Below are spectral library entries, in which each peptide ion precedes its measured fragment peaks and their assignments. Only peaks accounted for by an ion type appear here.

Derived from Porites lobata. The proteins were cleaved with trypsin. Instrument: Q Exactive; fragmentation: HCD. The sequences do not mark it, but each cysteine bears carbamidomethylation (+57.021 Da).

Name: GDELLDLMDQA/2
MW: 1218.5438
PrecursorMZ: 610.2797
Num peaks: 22
86.10 100 imm L/I
101.07 22 imm Q
102.06 22 imm E
104.05 24 imm M
145.06 8 a2
173.06 39 b2
200.10 17 y2-H2O
201.09 23 y2-NH3
201.12 15 internal-LD-CO
218.11 19 y2
229.12 25 internal-LD
243.13 18 internal-EL
244.09 33 internal-DQ
247.07 12 internal-MD
302.10 46 b3
316.11 25 y3-NH3
333.14 13 y3
342.20 15 internal-LLD
360.16 12 internal-DLM
375.13 11 internal-MDQ
387.19 10 a4
415.18 23 b4
Probability: 0.99

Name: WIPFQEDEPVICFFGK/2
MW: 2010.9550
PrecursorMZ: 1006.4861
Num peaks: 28
147.11 21 y1
159.09 12 imm W
169.13 25 internal-PV-CO
183.15 11 internal-IP-CO
197.13 11 internal-PV
204.13 22 y2
211.14 13 internal-IP
217.13 41 internal-PF-CO
245.13 39 internal-PF
272.18 75 a2
300.17 11 b2
351.20 23 y3
373.19 38 internal-PFQ
498.27 11 y4
502.23 28 internal-PFQE
617.25 25 internal-PFQED
658.30 33 y5
725.84 12 y12-H2O++
746.30 22 internal-PFQEDE
771.39 12 y6
856.90 100 y14++
967.51 70 y8
1096.55 13 y9
1211.58 33 y10
1340.62 30 y11
1468.68 22 y12
1615.74 12 y13
1712.79 34 y14
Probability: 0.99